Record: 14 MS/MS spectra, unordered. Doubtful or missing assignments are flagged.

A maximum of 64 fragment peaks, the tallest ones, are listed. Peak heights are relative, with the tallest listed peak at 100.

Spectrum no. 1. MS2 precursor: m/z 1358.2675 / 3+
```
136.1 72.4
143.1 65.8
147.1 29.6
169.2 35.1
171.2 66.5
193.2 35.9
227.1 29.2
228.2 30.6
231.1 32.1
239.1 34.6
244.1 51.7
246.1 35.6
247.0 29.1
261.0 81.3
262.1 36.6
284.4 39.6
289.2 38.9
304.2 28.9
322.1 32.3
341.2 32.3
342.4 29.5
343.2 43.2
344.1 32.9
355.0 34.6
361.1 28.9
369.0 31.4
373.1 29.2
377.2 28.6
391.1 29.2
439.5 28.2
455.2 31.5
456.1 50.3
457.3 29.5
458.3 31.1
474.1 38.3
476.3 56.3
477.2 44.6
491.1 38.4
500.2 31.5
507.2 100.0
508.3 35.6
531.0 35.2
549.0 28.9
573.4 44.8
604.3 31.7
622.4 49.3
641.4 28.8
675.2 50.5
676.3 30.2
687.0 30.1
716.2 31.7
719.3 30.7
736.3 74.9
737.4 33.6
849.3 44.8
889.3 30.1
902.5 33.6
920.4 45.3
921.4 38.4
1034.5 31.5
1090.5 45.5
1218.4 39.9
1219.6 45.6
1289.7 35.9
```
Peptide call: none found
Measured neutral mass: 4071.781 Da

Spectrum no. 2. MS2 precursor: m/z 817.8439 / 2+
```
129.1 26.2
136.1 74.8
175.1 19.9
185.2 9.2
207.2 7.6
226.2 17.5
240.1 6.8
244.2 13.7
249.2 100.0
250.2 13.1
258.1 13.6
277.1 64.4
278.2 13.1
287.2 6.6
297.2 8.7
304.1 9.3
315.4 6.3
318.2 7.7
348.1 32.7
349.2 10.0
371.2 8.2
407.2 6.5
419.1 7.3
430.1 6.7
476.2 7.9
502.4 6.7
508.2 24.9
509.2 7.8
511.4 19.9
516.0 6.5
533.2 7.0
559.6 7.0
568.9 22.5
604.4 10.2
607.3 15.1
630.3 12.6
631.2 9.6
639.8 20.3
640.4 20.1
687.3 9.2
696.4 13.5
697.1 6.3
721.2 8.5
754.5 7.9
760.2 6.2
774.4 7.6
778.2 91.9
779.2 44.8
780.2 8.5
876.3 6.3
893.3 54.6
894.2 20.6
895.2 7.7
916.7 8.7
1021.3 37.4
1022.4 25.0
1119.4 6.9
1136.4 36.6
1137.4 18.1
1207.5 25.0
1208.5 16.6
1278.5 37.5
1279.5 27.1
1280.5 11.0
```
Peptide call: Y(ph)LAADKDGNVTCER, 0.90
Elemental formula: C64H104N19O27PS; From protein: Fascin (Fscn1, Q61553); Measured neutral mass: 1633.673 Da
Fragment annotation:
175.1  y1
287.2  y2-NH3
304.1  y2
407.2  y3
502.4  y9-H2O^2+
508.2  y4
509.2  y4 M+1
511.4  y9^2+
568.9  y10^2+
604.4  y11^2+
607.3  y5
639.8  y12^2+
687.3  y13-H2O^2+
696.4  y13^2+
721.2  y6
760.2  y7-H2O
778.2  y7
779.2  y7 M+1
876.3  y8-NH3
893.3  y8
894.2  y8 M+1
1021.3  y9
1022.4  y9 M+1
1119.4  y10-NH3
1136.4  y10
1137.4  y10 M+1
1207.5  y11
1208.5  y11 M+1
1278.5  y12
1279.5  y12 M+1

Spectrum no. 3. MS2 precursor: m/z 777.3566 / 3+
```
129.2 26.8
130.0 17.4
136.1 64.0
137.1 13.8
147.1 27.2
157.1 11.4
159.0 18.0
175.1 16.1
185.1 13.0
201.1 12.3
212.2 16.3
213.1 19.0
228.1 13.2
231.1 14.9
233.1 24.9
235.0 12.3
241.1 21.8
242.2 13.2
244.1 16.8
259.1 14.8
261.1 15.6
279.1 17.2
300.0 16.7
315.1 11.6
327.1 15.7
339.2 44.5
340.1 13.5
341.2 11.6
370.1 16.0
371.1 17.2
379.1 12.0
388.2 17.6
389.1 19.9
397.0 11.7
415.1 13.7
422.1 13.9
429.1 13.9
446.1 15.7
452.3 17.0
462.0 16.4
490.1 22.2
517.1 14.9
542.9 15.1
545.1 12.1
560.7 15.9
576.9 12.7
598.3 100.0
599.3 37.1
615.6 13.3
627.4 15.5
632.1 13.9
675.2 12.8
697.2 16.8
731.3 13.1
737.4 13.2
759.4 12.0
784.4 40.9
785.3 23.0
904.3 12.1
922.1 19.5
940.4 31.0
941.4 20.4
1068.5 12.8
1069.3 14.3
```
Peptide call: EESS(ph)PDYNPYQGVSVPLQLK, 0.75; alternatively EES(ph)SPDYNPYQGVSVPLQLK, 0.20
Localization is not certain.
From protein: Secretogranin-2 (Scg2, Q03517); Measured neutral mass: 2329.048 Da
Fragment annotation under the best match:
136.1  Y immonium
147.1  y1
259.1  b2
370.1  y3-H2O
371.1  y3-NH3
388.2  y3
415.1  b4-H3PO4
598.3  y5
599.3  y5 M+1
632.1  b10^2+
675.2  b12-H3PO4^2+
784.4  y7
785.3  y7 M+1
904.3  b8-H3PO4
940.4  y9
941.4  y9 M+1
1068.5  y10

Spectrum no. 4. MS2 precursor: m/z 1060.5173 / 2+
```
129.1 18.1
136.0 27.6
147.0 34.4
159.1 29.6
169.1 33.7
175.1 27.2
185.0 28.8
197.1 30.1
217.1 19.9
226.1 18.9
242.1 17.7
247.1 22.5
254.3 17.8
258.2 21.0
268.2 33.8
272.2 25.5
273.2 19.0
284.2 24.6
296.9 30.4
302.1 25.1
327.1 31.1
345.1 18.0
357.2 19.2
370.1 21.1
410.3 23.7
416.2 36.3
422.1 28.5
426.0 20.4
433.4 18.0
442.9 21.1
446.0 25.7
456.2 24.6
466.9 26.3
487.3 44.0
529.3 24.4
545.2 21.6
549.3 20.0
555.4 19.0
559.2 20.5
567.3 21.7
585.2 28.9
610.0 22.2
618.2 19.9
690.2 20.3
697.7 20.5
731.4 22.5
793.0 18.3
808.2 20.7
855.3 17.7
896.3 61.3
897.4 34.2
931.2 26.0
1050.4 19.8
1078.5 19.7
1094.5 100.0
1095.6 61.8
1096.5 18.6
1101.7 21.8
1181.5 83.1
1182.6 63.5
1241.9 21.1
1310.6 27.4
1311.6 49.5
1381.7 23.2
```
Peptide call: no reliable match
Measured neutral mass: 2119.020 Da

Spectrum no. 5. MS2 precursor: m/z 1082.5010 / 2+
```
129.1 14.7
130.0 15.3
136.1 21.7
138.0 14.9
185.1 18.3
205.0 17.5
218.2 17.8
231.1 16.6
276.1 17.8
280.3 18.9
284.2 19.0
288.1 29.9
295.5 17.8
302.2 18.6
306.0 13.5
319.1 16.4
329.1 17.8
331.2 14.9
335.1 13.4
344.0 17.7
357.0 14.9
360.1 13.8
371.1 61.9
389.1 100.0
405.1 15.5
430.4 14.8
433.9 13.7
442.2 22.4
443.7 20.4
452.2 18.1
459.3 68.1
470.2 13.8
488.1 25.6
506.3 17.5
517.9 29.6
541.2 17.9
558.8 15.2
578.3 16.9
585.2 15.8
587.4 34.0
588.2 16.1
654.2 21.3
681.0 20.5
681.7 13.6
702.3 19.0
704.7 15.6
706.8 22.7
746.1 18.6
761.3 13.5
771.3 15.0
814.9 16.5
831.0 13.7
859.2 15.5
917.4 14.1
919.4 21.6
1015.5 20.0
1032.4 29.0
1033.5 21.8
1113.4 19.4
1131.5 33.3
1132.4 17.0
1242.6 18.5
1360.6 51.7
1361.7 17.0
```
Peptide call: TCTT(ph)VAFTQVNSEDKGALAK, 0.80; alternatively TCTTVAFT(ph)QVNSEDKGALAK, 0.10; alternatively TCT(ph)TVAFTQVNSEDKGALAK, 0.05
Localization is not certain.
From protein: Large ribosomal subunit protein eL8 (Rpl7a, P12970); Measured neutral mass: 2162.987 Da
Fragment annotation under the best match:
129.1  y1-H2O
130.0  y1-NH3
205.0  b2
218.2  y2
288.1  b3-H2O
306.0  b3
331.2  y3
389.1  b4-H3PO4
442.2  y5-NH3
459.3  y5
488.1  b5-H3PO4
587.4  y6
681.0  y13^2+
702.3  y7
1015.5  y10-NH3 or b9-H2O
1032.4  y10
1131.5  y11
1242.6  y12-NH3
1360.6  y13
1361.7  y13 M+1

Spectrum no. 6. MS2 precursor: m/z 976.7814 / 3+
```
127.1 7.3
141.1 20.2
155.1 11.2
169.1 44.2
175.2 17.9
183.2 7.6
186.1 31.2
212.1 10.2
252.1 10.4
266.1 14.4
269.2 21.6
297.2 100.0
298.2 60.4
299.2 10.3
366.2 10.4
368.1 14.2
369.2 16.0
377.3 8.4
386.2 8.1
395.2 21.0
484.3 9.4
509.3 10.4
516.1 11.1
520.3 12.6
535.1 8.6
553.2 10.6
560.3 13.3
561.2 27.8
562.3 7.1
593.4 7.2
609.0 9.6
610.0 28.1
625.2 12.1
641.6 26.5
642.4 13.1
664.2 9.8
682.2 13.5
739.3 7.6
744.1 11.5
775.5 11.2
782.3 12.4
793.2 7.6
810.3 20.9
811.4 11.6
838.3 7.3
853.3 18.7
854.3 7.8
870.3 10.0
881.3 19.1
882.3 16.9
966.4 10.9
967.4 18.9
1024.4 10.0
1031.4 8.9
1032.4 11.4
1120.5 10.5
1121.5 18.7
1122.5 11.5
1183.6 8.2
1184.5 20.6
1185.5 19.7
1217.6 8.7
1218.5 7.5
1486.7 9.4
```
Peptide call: no peptide assigned
Measured neutral mass: 2927.322 Da

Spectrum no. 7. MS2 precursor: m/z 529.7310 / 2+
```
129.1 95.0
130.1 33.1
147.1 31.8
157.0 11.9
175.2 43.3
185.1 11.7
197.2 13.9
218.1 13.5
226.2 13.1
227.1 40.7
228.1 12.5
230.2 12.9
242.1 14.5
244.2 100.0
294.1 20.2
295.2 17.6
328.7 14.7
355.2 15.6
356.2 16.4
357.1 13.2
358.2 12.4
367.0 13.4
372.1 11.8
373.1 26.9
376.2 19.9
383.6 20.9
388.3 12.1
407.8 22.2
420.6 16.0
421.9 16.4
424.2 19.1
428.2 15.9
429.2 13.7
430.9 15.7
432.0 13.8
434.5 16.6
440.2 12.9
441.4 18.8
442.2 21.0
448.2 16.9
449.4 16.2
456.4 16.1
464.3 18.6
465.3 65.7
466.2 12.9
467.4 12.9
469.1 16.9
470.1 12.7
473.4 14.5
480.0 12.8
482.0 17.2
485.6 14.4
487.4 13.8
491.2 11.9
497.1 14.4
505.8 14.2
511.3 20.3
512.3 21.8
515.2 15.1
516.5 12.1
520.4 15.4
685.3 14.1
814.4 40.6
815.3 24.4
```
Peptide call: KRSDS(ph)EEK, 0.75; alternatively KDEKDQS(ph)K isolated at M+1, 0.05
Measured neutral mass: 1057.447 Da
Fragment annotation under the best match:
129.1  y1-H2O
147.1  y1
244.2  b4^2+
355.2  b3-NH3
372.1  b3
685.3  b6-H3PO4
814.4  b7-H3PO4
815.3  b7-H3PO4 M+1

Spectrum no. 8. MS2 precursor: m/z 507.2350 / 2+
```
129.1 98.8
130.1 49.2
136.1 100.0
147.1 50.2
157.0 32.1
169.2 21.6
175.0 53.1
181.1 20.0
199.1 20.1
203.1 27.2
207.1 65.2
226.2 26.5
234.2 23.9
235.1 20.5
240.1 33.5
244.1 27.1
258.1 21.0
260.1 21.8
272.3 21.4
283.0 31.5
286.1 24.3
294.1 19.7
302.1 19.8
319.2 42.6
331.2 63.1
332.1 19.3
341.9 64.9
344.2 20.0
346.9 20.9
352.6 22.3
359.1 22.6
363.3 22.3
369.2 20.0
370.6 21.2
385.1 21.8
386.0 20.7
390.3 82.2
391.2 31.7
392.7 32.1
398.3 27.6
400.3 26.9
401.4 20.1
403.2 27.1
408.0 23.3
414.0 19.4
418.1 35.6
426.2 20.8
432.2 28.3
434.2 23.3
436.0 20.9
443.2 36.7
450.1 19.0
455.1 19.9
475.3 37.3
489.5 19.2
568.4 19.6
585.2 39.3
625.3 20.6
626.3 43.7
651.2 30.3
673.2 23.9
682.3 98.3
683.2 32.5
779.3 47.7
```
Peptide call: no reliable match
Measured neutral mass: 1012.455 Da

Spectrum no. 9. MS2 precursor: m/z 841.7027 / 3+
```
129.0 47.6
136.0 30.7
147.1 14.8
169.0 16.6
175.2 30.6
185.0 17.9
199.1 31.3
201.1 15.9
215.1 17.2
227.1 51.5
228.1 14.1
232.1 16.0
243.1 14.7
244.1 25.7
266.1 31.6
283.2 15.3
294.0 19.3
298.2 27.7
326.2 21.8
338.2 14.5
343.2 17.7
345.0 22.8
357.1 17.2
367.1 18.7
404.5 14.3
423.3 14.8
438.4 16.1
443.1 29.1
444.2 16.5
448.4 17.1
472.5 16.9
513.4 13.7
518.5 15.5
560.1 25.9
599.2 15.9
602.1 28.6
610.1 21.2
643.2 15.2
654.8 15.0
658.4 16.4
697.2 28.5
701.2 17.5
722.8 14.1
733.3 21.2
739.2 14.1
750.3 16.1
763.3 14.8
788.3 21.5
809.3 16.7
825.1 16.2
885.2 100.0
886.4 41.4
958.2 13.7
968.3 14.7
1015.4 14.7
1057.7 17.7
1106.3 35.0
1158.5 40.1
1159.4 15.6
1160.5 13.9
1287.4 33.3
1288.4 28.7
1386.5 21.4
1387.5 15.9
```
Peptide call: (ac)-ATPEASGS(ph)GEKVEGSEPSVTYYR, 0.55; alternatively (ac)-ATPEAS(ph)GSGEKVEGSEPSVTYYR, 0.25; alternatively (ac)-AT(ph)PEASGSGEKVEGSEPSVTYYR, 0.15
Localization is not certain.
From protein: Cytochrome b5 type B (Cyb5b, Q9CQX2); Measured neutral mass: 2522.086 Da
Fragment annotation under the best match:
136.0  Y immonium
175.2  y1
294.0  b3-H2O
338.2  y2
443.1  y7^2+
560.1  b11-H2O^2+
599.2  b6
602.1  y4
701.2  y5
788.3  y6
809.3  precursor-H3PO4^3+
885.2  y7
886.4  y7 M+1
1106.3  y20^2+
1158.5  y10
1159.4  y10 M+1
1287.4  y11
1288.4  y11 M+1
1386.5  y12
1387.5  y12 M+1

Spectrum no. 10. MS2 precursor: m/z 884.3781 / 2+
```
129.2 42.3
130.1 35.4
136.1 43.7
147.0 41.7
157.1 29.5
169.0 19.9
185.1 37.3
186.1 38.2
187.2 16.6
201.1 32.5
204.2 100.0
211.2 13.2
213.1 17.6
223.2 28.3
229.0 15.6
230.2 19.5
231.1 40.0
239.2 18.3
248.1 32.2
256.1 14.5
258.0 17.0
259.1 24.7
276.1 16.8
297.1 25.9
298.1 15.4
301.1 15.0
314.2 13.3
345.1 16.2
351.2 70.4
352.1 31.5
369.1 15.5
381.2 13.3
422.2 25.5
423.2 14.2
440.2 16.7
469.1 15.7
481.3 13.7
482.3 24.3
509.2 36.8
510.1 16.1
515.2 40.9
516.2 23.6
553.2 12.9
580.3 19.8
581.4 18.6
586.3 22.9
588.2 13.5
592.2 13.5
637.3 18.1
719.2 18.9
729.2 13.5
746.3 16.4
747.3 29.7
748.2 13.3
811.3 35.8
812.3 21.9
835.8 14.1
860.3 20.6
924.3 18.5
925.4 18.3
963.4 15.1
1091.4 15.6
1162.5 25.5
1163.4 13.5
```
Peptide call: QFS(ph)YTHICAGASAFGK, 0.80; alternatively QFSYT(ph)HICAGASAFGK, 0.15
Localization is not certain.
From protein: Electron transfer flavoprotein subunit alpha, mitochondrial (Etfa, Q99LC5); Measured neutral mass: 1766.742 Da
Fragment annotation under the best match:
136.1  Y immonium
147.0  y1
186.1  y2-H2O
204.2  y2
248.1  a2
258.0  b2-H2O
259.1  b2-NH3
276.1  b2
345.1  b3-H3PO4
351.2  y3
422.2  y4
509.2  y5
510.1  y5 M+1
580.3  y6
588.2  b4-H2O
637.3  y7
746.3  b6-H3PO4
811.3  y9
812.3  y9 M+1
924.3  y10
1162.5  y12
1163.4  y12 M+1

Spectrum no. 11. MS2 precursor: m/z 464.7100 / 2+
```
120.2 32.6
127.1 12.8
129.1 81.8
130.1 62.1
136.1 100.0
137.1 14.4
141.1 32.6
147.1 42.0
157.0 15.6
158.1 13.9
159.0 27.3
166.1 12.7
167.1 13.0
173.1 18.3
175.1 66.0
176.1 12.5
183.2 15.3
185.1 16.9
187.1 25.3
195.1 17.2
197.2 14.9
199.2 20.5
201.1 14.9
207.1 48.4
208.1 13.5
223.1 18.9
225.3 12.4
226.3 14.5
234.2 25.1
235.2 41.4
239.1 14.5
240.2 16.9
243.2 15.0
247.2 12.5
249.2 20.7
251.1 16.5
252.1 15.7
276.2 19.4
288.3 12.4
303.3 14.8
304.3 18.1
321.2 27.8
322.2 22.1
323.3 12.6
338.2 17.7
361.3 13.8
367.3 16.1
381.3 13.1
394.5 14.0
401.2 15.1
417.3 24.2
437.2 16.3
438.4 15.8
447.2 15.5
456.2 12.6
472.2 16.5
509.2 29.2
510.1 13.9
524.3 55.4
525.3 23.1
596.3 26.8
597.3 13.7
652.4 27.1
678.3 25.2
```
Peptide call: unknown
Measured neutral mass: 927.405 Da

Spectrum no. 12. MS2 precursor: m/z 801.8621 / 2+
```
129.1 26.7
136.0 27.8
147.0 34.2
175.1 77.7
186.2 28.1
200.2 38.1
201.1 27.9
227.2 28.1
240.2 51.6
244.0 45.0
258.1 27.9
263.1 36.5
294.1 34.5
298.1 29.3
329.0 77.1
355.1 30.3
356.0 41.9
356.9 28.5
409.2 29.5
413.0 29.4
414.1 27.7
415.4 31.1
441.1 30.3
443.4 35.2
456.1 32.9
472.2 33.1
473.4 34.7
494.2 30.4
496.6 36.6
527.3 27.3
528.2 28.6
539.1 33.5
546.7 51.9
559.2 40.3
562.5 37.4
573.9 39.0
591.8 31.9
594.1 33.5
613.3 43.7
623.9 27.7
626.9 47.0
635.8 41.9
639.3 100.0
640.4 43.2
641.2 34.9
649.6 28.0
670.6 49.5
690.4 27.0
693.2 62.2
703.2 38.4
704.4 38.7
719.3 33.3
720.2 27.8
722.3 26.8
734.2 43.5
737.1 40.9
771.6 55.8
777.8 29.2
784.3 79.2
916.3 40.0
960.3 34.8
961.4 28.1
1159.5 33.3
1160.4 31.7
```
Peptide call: no peptide assigned
Measured neutral mass: 1601.710 Da

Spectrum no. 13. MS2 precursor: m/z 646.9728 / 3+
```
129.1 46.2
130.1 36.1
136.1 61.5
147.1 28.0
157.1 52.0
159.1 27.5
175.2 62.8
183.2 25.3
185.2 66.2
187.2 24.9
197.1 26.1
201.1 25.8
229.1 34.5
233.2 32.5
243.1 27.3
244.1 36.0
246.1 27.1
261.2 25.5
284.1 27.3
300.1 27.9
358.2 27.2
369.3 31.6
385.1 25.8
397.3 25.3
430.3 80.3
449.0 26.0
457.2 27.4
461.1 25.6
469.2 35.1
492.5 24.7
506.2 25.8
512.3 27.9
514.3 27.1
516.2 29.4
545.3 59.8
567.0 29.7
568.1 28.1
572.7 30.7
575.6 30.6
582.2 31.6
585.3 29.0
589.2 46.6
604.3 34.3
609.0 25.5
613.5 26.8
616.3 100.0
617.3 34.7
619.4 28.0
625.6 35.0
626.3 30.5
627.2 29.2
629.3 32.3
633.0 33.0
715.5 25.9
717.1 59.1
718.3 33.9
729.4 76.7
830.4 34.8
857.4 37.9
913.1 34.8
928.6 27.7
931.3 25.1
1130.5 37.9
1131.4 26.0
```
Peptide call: CDRVDQLT(ph)AQLADLAAR, 0.99
Elemental formula: C76H132N25O30PS; From protein: Vinculin (Vcl, Q64727); Measured neutral mass: 1937.897 Da
Fragment annotation:
157.1  y1-H2O
159.1  y3^2+
175.2  y1
201.1  b2-H2O
246.1  y2
300.1  y3-NH3
430.3  y4
457.2  b4-NH3 or b8-H3PO4^2+
506.2  b8^2+ or y10-H3PO4^2+
545.3  y5
589.2  b5
613.5  b11-H3PO4^2+
616.3  y6
617.3  y6 M+1
729.4  y7
830.4  b7
857.4  y8
928.6  y9

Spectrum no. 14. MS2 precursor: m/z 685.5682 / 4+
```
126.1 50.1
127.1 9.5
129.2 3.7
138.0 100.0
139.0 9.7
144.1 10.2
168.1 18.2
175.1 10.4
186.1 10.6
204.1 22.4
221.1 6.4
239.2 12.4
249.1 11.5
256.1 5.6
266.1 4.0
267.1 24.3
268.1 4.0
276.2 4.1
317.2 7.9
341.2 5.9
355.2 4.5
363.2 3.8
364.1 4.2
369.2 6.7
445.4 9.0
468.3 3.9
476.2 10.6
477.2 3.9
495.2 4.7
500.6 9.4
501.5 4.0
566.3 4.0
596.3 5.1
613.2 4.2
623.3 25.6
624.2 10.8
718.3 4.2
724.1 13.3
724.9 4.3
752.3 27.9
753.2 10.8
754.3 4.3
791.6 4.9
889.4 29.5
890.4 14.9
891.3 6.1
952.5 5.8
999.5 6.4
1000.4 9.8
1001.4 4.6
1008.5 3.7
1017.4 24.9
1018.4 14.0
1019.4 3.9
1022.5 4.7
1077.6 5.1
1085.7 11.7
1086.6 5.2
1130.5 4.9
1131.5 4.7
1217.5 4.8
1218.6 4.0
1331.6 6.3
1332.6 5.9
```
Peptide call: LDCRHENNT(ph)KDNSIQHEFSLTR isolated at M+2, 0.70; alternatively LDCRHENNTKDNS(ph)IQHEFSLTR isolated at M+2, 0.05
Localization is not certain.
Measured neutral mass: 2738.244 Da (M+2 peak)
Fragment annotation under the best match:
175.1  y1
276.2  y2
445.4  y7^2+
476.2  y4
477.2  y4 M+1
623.3  y5
624.2  y5 M+1
724.1  y12^2+
752.3  y6
753.2  y6 M+1
889.4  y7
890.4  y7 M+1
999.5  y8-H2O
1000.4  y8-NH3
1001.4  y8-NH3 M+1
1017.4  y8
1018.4  y8 M+1
1130.5  y9
1217.5  y10
1218.6  y10 M+1
1331.6  y11
1332.6  y11 M+1

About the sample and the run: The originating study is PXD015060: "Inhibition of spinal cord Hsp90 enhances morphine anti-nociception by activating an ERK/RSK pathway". The sample is from Mus musculus. Measurements were performed with Orbitrap Fusion Lumos as the instrument. MS2 resolution: low (0.5 m/z tolerance).